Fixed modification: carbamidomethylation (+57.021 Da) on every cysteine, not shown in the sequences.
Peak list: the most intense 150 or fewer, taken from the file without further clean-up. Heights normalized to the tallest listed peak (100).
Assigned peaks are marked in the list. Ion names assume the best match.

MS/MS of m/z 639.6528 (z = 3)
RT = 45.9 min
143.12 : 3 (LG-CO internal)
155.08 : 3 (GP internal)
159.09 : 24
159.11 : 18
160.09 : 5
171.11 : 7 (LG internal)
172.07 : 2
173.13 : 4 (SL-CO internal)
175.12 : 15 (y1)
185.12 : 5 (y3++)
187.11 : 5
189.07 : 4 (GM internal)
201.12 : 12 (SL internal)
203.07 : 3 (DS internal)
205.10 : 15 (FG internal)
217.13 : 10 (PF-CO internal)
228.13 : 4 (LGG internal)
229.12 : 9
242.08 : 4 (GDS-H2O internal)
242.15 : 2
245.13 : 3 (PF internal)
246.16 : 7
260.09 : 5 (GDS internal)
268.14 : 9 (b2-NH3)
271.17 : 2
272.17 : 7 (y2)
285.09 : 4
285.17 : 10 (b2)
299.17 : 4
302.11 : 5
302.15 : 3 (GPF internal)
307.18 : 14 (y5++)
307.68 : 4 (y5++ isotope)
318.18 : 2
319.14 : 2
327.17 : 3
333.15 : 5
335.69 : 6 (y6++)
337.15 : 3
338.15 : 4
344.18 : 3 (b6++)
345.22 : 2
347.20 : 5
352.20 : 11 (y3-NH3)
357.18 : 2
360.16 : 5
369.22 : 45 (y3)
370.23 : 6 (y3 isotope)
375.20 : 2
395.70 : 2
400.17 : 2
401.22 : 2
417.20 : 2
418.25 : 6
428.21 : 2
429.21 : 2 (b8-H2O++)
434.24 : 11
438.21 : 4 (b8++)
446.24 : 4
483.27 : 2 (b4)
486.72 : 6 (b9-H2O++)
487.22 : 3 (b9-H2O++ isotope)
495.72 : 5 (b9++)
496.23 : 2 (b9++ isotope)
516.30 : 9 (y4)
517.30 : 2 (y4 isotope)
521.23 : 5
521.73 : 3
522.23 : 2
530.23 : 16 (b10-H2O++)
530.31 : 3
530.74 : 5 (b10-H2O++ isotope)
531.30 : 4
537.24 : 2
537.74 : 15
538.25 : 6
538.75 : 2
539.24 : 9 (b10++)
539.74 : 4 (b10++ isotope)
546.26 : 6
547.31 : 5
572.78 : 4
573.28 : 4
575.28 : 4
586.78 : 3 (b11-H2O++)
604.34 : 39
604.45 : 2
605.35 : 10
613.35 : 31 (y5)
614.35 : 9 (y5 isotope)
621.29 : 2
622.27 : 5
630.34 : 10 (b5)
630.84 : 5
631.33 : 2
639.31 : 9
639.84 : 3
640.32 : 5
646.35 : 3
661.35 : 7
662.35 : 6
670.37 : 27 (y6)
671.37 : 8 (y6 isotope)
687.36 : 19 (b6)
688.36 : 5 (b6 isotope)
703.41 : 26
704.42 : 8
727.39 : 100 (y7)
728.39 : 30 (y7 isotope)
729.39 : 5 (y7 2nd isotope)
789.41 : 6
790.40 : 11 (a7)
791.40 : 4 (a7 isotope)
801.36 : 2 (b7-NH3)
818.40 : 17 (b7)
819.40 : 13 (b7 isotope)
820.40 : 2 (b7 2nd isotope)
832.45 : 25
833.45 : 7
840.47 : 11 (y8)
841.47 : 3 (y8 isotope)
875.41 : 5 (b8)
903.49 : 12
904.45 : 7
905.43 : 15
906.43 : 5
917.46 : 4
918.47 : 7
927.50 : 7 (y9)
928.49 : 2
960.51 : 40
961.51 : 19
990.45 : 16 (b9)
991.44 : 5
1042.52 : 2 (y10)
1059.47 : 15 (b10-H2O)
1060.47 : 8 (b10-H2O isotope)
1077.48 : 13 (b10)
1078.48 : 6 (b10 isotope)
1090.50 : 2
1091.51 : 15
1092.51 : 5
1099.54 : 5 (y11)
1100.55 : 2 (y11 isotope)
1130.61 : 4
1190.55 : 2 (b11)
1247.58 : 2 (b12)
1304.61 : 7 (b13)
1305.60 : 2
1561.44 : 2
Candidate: QRPTFGMGDSLGGPFPPR (98%)
Modified residues: none | Calculated monoisotopic mass: 1915.9363 Da | Precursor error: +0.1 ppm | Explained intensity: 56% | Order not fixed by the main ion series: Q1-R2, P3-T4

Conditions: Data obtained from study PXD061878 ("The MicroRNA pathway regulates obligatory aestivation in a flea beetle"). Species of origin: Psylliodes chrysocephalus. Recorded for this sample: material: whole body, adult females (pool of 4). Protease used: trypsin. MS/MS on Q Exactive, fragmentation by HCD.